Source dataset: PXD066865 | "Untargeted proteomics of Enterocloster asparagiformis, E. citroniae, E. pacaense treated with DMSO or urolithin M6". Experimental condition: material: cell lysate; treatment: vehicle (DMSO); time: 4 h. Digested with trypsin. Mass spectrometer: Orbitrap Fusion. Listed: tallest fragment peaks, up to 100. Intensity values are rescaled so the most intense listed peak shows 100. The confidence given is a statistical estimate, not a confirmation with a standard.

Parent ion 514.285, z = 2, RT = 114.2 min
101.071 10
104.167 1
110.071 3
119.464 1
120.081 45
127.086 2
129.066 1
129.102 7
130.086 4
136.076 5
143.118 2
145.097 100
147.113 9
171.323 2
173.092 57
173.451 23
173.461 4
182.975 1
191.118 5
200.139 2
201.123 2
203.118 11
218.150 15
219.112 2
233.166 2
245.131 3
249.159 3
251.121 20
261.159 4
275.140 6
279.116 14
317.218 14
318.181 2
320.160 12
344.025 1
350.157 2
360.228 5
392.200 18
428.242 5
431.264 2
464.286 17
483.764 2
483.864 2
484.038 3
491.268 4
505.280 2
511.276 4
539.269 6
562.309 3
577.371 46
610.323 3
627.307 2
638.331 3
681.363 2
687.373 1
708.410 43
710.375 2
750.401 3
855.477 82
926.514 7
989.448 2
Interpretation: TAFMLFVAK
Match confidence: 99%
Competing matches: nothing close
Modified residues: none
Cleavages seen: 8 of 8
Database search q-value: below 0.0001
Protein: Uronate isomerase (uxaC, C0D8N1)
Position in protein: 276-284
Measured neutral mass: 1026.555 Da
Residues the ladder does not order: none
Labelled peaks: [(120.081, "imm(F)"), (129.102, "y(1)-H2O"), (130.086, "y(1)-NH3"), (145.097, "a(2)"), (147.113, "y(1)"), (173.092, "b(2)"), (191.118, "internal-AF-CO"), (200.139, "y(2)-H2O"), (201.123, "y(2)-NH3"), (218.150, "y(2)"), (219.112, "internal-AF"), (233.166, "internal-LF-CO"), (245.131, "internal-ML"), (251.121, "internal-FM-CO"), (261.159, "internal-LF"), (279.116, "internal-FM"), (317.218, "y(3)"), (318.181, "internal-FVA"), (320.160, "b(3)"), (360.228, "internal-LFV"), (392.200, "internal-FML"), (428.242, "y(7)^2"), (431.264, "internal-LFVA"), (464.286, "y(4)"), (491.268, "internal-MLFV"), (505.280, "precursor-H2O^2"), (539.269, "internal-FMLF"), (577.371, "y(5)"), (708.410, "y(6)"), (855.477, "y(7)"), (926.514, "y(8)")]